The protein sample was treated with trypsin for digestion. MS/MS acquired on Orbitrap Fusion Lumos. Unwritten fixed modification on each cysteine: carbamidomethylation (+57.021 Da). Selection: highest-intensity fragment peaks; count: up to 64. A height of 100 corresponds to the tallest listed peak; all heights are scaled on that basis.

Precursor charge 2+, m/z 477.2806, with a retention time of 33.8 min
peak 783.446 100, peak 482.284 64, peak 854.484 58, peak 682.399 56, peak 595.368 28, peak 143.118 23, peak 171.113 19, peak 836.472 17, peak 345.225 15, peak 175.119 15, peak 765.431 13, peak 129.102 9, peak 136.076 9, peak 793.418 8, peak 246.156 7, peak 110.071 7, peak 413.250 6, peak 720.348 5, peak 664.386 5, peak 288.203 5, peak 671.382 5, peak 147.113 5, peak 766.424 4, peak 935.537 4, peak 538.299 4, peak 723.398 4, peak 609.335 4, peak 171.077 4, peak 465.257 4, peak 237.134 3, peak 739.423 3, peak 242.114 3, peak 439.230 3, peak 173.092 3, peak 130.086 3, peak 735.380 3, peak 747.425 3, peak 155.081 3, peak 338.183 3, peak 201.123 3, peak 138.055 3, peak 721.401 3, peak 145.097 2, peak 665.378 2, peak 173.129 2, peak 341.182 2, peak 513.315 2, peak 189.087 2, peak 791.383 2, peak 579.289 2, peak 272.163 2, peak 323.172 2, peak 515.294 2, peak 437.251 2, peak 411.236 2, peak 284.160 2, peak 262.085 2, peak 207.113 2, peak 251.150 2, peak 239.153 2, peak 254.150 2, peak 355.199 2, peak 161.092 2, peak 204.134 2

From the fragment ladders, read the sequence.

For precursor m/z 477.2806 and charge 2+: neutral mass 952.547 Da.

The y series goes from the C-terminus, and its starting value is water plus a proton (19.018):
y1 175.119: +156.101 = R
y2 246.156: +71.037 = A
y3 345.225: +99.069 = V
y4 482.284: +137.059 = H
y5 595.368: +113.084 = L/I
y6 682.399: +87.031 = S
y7 783.446: +101.047 = T
y8 854.484: +71.038 = A
Intact peptide (MH+) less the final y ion: 99.07 = V

The b series is read from the N-terminus and starts from a proton (1.007):
b2 171.113: +170.106 = perhaps A + V, or G + L/I (order unknown)
b3 272.163: +101.050 = T
b 609.335: +337.172 = residues not identified by this step
(MH+ - H2O) less the final b ion: 326.21 = residues not identified by this step

Matched peptide: VATSLHVAR. Calculated mass: 952.545 Da. The masses do not tell L from I, so that choice is not read from the ladders.

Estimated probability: 99%
Identified fragments:
783.446	y(7)
482.284	y(4)
854.484	y(8)
682.399	y(6)
595.368	y(5)
143.118	a(2)
171.113	b(2)
836.472	y(8)-18
345.225	y(3)
175.119	y(1)
765.431	y(7)-18
246.156	y(2)
110.071	H immonium
664.386	y(6)-18
766.424	y(7)-17
609.335	b(6)
171.077	internal TS-18
465.257	y(4)-17
237.134	internal HV
439.230	internal TSLH
173.092	internal AT
155.081	internal AT-18
338.183	internal SLH
201.123	internal SL
145.097	internal AT-28
665.378	y(6)-17
173.129	internal SL-28
341.182	b(4)-18
189.087	internal TS
272.163	b(3)
437.251	internal SLHV
251.150	internal LH
254.150	b(3)-18
161.092	internal TS-28